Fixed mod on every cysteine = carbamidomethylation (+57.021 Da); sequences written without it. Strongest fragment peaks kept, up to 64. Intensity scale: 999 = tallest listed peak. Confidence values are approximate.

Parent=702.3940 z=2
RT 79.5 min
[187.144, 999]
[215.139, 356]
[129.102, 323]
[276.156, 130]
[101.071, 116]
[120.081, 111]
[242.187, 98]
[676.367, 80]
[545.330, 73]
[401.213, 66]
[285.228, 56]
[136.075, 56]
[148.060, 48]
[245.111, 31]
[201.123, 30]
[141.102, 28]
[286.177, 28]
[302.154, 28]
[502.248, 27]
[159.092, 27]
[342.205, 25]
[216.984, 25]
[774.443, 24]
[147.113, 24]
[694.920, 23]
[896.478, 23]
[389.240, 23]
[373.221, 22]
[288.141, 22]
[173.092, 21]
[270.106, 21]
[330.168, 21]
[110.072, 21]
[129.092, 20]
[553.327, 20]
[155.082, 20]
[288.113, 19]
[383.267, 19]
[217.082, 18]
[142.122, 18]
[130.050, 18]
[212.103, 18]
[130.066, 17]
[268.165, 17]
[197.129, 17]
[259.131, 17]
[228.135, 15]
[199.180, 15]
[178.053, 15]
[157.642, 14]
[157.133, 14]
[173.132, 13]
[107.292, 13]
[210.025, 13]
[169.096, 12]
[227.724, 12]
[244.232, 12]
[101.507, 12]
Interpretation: TLATDILMGVLKE, probability 99%
Chemical formula: C62H110N14O20S | Precursor mass error: -0.5 ppm | Share of listed intensity explained: 61% | Bonds covered: 8 of 12 | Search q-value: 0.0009 | Protein: ATP-dependent RNA helicase DHX15 (Dhx15, O35286) | Observed mass: 1402.773 Da | Cleavage: one end was not made by the enzyme
Marked peaks:
[187.144, 999] [a2]
[215.139, 356] [b2]
[129.102, 323] [?]
[276.156, 130] [y2]
[101.071, 116] [?]
[120.081, 111] [?]
[242.187, 98] [internal-LK]
[676.367, 80] [y6]
[545.330, 73] [y5]
[401.213, 66] [?]
[285.228, 56] [?]
[136.075, 56] [?]
[148.060, 48] [y1]
[245.111, 31] [?]
[201.123, 30] [?]
[141.102, 28] [?]
[286.177, 28] [b3]
[302.154, 28] [internal-LMG]
[502.248, 27] [b5]
[159.092, 27] [?]
[342.205, 25] [internal-DIL]
[216.984, 25] [?]
[774.443, 24] [?]
[147.113, 24] [?]
[694.920, 23] [?]
[896.478, 23] [?]
[389.240, 23] [y3]
[373.221, 22] [?]
[288.141, 22] [?]
[173.092, 21] [internal-AT]
[270.106, 21] [?]
[330.168, 21] [internal-TDI]
[110.072, 21] [?]
[129.092, 20] [?]
[553.327, 20] [?]
[155.082, 20] [internal-AT-H2O]
[288.113, 19] [?]
[383.267, 19] [?]
[217.082, 18] [internal-TD]
[142.122, 18] [?]
[130.050, 18] [y1-H2O]
[212.103, 18] [?]
[130.066, 17] [?]
[268.165, 17] [b3-H2O]
[197.129, 17] [b2-H2O]
[259.131, 17] [y2-NH3]
[228.135, 15] [?]
[199.180, 15] [?]
[178.053, 15] [?]
[157.642, 14] [?]
[157.133, 14] [?]
[173.132, 13] [?]
[107.292, 13] [?]
[210.025, 13] [?]
[169.096, 12] [?]
[227.724, 12] [?]
[244.232, 12] [?]
[101.507, 12] [?]

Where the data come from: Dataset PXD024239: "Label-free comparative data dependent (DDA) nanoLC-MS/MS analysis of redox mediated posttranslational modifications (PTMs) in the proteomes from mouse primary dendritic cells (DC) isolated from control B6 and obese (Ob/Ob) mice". Source species: Mus musculus. The study asks whether obesity and type 2 diabetes-like metabolic conditions increase glycation, glycoxidation and carbonylation of proteins in antigen presenting cells. Dendritic cells were isolated from leptin-deficient Ob/Ob mice and age-matched C57BL/6 controls in biological triplicates, and label-free bottom-up proteomics mapped redox-mediated post-translational modifications. The peptides come from proteins digested with trypsin. Data were collected on Q Exactive HF.